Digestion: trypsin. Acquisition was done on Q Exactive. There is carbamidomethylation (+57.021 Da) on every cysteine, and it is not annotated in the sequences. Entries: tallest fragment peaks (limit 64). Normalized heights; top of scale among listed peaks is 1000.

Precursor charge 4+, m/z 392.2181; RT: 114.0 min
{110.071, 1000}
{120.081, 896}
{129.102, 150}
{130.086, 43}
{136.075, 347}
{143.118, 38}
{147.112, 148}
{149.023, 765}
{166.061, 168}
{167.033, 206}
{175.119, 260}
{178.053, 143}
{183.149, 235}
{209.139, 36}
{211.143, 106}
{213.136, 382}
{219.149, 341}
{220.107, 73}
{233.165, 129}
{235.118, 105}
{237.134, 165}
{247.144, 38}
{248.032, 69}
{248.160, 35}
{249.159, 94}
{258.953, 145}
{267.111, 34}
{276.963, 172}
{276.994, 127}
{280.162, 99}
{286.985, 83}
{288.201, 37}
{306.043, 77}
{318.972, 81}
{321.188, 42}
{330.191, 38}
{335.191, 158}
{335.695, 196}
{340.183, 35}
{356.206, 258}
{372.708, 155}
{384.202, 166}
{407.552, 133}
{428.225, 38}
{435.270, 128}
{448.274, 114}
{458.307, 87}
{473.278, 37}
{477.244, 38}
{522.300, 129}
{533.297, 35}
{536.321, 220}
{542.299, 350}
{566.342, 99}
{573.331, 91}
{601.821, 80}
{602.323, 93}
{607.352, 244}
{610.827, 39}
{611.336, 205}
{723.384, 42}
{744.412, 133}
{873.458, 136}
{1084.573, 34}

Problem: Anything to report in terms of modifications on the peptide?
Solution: None to report.

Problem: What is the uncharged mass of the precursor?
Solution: The neutral mass is 1564.843 Da, from (m/z − 1.00728) × 4.

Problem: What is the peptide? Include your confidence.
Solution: VFVHPLEHATFLR (secure)

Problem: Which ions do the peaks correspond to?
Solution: y1 +R = 175.119, y2 +L = 288.201, y3 +F = 435.270, y4 +T = 536.321, y5 +A = 607.352, y6 +H = 744.412, y6^2+ = 372.708, y7 +E = 873.458, y9^2+ +PL = 542.299, y10^2+ +H = 610.827, y10^3+ = 407.552, b2 +VF = 247.144, y7-18^2+ = 428.225, y9-18^2+ = 533.297, y10-18^2+ = 601.821, y10-17^2+ = 602.323, a2 = 219.149, internal-PL-28 = 183.149, internal-VH-28 = 209.139, internal-PL = 211.143, internal-HP = 235.118, internal-VH = 237.134, internal-PLE = 340.183, internal-FVH = 384.202, internal-HPLE = 477.244, immonium H = 110.071, immonium F = 120.081

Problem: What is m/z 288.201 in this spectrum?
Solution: The peak at m/z 288.201 is y2: the last 2 residues (LR), charge 1+.

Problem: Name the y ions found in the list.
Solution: y1, y2, y3, y4, y5, y6, y7, y9 and y10.